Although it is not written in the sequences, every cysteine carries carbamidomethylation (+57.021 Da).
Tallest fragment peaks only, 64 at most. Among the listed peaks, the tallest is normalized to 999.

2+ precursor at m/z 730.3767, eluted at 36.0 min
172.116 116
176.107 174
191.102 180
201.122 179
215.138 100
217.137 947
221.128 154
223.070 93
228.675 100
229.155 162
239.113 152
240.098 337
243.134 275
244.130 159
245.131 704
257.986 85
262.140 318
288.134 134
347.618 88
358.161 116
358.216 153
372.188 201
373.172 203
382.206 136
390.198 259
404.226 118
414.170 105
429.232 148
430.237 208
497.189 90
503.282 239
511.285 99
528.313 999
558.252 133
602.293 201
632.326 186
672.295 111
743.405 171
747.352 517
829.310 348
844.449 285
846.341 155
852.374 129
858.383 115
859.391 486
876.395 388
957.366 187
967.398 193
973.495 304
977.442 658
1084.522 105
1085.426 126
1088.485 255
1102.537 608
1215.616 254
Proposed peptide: MLIEETSQPGNIK 99%
Mods: none | Molecular formula: C62H106N16O22S | Monoisotopic mass: 1458.7388 Da | Precursor error: +0.0 ppm | Precursor neutral mass: 1458.739 Da | Peptide ends: one end was not made by the enzyme
Fragment matches: y5 (528.31), y7 (743.41), y8 (844.45), y9 (973.50), y10 (1102.54), y11 (1215.62), b2 (245.13), b3 (358.22), y5-NH3 (511.29), y10-H2O (1084.52), a2 (217.14), int PGNI (382.21)

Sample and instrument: Recorded for this sample: organism: Escherichia phage; strain: phi346; material: CsCl-purified phage particles; shiga toxin gene: stx2a present. Digestion: trypsin. The instrument was Orbitrap Fusion Lumos, and the fragmentation method was HCD.